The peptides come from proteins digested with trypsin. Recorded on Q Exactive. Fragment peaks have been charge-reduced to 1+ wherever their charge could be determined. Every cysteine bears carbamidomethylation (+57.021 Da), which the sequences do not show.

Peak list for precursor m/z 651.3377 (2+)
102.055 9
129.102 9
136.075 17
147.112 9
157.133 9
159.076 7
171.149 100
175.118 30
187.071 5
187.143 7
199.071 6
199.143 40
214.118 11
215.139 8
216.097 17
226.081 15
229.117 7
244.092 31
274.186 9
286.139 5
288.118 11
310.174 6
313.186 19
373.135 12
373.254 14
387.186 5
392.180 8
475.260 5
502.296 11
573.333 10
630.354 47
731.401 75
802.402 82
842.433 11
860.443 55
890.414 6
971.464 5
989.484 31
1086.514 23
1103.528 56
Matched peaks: 102.055 immonium E | 159.076 internal TG | 171.149 a2 | 175.118 y1 | 199.143 b2 | 214.118 internal VN | 216.097 internal NE-CO | 226.081 internal NE-H2O | 229.117 internal EV | 244.092 internal NE | 274.186 y2 | 288.118 internal ETG | 313.186 b3 | 373.135 internal NEE | 373.254 y3 | 502.296 y4 | 573.333 y5 | 630.354 y6 | 731.401 y7 | 842.433 y8-H2O | 860.443 y8 | 989.484 y9 | 1103.528 y10
Likeliest peptide: VVNEETGAEVVR
Probability correct: 99%
Modifications: none
Formula: C54H92N16O21
Monoisotopic mass: 1300.6623 Da
Precursor mass error: -1.1 ppm
Matched intensity: 74%
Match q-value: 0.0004
Measured neutral mass: 1300.661 Da
Residues the ladder does not order: none